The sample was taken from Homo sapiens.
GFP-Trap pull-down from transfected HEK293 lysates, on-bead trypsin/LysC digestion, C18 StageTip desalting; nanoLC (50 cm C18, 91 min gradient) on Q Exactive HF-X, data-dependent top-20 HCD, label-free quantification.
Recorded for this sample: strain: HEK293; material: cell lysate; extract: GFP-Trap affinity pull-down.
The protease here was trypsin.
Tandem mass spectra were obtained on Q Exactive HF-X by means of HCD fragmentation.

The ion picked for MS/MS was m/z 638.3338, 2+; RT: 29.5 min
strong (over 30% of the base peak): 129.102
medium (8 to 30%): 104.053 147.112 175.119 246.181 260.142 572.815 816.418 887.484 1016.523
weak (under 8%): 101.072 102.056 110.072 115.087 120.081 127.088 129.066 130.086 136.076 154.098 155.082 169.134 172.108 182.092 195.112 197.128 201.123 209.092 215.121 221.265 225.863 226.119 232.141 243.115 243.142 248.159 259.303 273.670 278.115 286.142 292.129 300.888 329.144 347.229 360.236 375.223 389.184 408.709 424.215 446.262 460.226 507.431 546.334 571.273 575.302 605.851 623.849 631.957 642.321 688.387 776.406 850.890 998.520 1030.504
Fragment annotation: 147.112 is y1 +K; 246.181 is y2 +V; 375.223 is y3 +E; 446.262 is y4 +A; 575.302 is y5 +E; 688.387 is y6 +L; 887.484 is y8 +AQ; 1016.523 is y9 +E; 572.815 is y10^2 +K; 260.142 is b2 +MK; 389.184 is b3 +E; 460.226 is b4 +A; 129.102 is y1-H2O; 130.086 is y1-NH3; 998.520 is y9-H2O; 243.115 is b2-NH3; 329.144 is internal EAQ; 101.072 is immonium Q; 102.056 is immonium E; 104.053 is immonium M
Match: MKEAQLEAEVK, almost certain, 99%
Mass error: -0.8 ppm
Matched intensity: 62%
Bond coverage: 10 of 10
Source protein: Golgi-associated PDZ and coiled-coil motif-containing protein (GOPC, Q9HD26)
Protein positions: 170-180
Neutral mass: 1274.653 Da
Stretches of unproven order: none